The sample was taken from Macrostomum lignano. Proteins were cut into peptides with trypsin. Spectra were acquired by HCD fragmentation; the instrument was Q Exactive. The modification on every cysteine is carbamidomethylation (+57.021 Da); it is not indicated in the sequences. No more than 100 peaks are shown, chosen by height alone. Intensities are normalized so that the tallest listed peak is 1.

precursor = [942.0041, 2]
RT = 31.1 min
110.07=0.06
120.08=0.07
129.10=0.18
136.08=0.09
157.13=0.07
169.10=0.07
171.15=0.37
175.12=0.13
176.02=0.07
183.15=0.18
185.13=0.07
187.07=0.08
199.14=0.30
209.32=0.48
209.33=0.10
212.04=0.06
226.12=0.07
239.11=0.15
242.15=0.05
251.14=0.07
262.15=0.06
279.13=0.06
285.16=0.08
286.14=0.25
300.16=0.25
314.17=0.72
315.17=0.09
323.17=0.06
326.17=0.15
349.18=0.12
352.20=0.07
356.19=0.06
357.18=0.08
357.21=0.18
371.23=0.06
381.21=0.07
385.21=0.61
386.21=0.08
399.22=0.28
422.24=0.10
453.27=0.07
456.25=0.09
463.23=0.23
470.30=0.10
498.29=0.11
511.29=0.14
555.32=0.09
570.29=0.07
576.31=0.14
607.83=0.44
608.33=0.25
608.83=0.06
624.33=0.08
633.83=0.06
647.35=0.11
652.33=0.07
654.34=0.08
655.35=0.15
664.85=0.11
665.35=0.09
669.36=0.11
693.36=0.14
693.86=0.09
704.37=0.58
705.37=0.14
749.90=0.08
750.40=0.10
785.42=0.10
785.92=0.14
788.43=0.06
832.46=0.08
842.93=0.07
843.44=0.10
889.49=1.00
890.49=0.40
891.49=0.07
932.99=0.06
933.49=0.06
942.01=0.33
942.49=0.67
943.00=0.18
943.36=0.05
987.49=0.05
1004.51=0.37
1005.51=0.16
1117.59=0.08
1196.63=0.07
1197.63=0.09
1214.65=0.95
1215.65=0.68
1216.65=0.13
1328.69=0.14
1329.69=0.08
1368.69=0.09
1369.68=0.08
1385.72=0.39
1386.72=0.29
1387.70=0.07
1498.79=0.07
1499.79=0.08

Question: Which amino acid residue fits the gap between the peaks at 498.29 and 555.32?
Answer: Peak-to-peak difference 57.03; matches glycine (G), residue mass 57.02.

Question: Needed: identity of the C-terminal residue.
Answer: Arginine, written R.

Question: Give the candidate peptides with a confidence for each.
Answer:
  VVDALGNPIDGKGAINSSR 99%

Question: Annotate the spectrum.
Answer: 889.49 y9, 1214.65 y12, 314.17 b3, 1215.65 y12 iso1, 385.21 b4, 704.37 y7, 607.83 y12^2, 890.49 y9 iso1, 1385.72 y14, 1004.51 y10, 171.15 a2, 942.01 precursor^2, 199.14 b2, 1386.72 y14 iso1, 399.22 internal VDAL, 300.16 internal DAL, 608.33 y12^2 iso1, 286.14 internal VDA, 463.23 y4, 357.21 a4, 1005.51 y10 iso1, 326.17 internal PID, 1328.69 y13, 705.37 y7 iso1, 511.29 internal PIDGK, 693.36 y14^2, 785.92 y16^2 iso1, 576.31 y5, 1216.65 y12 iso2, 175.12 y1, 349.18 y3, 664.85 y13^2, 647.35 y6, 498.29 b5, 669.36 b7, 843.44 y17^2 iso1, 785.42 y16^2, 470.30 a5, 750.40 y15^2 iso1, 1197.63 y12-17, 693.86 y14^2 iso1, 665.35 y13^2 iso1, 555.32 b6, 1368.69 y14-17, 315.17 b3 iso1, 1369.68 y14-17 iso1, 357.18 internal DALG, 187.07 internal DA, 1329.69 y13 iso1, 749.90 y15^2, 386.21 b4 iso1, 1117.59 y11, 1499.79 y15 iso1, 832.46 y8, 285.16 internal LGN, 652.33 b7-17, 185.13 internal AL, 891.49 y9 iso2, 157.13 internal AL-28, 1498.79 y15, 842.93 y17^2, 1196.63 y12-18, 608.83 y12^2 iso2, 262.15 y2, 933.49 precursor-18^2 iso1, 356.19 internal ALGN, 932.99 precursor-18^2, 242.15 internal ALG, 987.49 y10-17

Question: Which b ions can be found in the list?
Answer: b2, b3, b4, b5, b6 and b7.